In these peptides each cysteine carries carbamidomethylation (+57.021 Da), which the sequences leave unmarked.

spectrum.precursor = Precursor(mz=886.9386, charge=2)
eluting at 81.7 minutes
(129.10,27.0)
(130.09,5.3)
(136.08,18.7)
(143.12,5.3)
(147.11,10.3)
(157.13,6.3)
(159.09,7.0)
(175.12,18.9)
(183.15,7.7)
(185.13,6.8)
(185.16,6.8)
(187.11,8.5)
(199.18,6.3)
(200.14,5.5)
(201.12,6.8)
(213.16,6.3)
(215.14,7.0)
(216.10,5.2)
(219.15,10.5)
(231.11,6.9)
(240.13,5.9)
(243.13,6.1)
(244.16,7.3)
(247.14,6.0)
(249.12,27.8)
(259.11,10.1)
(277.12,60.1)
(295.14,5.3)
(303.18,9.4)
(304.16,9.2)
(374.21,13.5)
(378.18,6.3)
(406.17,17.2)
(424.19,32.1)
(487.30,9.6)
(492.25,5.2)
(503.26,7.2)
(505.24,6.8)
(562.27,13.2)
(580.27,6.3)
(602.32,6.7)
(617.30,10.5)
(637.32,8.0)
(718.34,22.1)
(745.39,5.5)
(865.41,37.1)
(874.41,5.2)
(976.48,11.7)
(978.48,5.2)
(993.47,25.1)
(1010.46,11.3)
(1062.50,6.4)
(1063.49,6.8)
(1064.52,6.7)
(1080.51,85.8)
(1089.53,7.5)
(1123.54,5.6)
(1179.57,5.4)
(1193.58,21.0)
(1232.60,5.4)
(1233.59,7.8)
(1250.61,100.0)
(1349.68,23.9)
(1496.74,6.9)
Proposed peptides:
  EFFVGLSQFTNEAGAR (0.90)
PTMs: none | Precursor error: +5.5 ppm | Explained intensity: 71%
Fragment assignments:
1250.61  y(12)
1080.51  y(10)
277.12  b(2)
865.41  y(8)
424.19  b(3)
249.12  a(2)
993.47  y(9)
1349.68  y(13)
718.34  y(7)
1193.58  y(11)
175.12  y(1)
406.17  b(3)-H2O
374.21  y(4)
562.27  b(5)-H2O
617.30  y(6)
219.15  FV-CO internal
259.11  b(2)-H2O
303.18  y(3)
304.16  FVG internal
1233.59  y(12)-NH3
503.26  y(5)
1496.74  y(14)
505.24  b(4)-H2O
1063.49  y(10)-NH3
201.12  LS internal
1062.50  y(10)-H2O
580.27  b(5)
247.14  FV internal
1232.60  y(12)-H2O
295.14  FF internal
216.10  SQ internal

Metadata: The sample analysed here came from Nasonia vitripennis. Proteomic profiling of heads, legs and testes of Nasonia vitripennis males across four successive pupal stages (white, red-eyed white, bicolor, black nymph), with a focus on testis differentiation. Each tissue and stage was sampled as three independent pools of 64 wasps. Digest: trypsin. Data acquired on Q Exactive HF.